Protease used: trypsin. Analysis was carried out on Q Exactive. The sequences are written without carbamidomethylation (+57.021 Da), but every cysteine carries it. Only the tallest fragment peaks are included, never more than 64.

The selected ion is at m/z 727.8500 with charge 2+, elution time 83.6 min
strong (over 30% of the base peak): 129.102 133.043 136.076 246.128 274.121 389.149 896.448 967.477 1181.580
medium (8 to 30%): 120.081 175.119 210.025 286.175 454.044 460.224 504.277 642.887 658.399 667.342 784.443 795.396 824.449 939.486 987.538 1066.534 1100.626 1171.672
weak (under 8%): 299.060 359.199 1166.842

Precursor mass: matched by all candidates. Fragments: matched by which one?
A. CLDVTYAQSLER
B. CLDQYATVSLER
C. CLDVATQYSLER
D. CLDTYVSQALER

C fits best. Matched ions (b and y): 7 for A, 6 for B, 9 for C and 5 for D.

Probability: 0.99
Ions assigned: 175.119 y1, 504.277 y4, 667.342 y5, 795.396 y6, 896.448 y7, 967.477 y8, 1181.580 y10, 274.121 b2, 389.149 b3, 133.043 a1, 246.128 a2, 136.076 immonium Y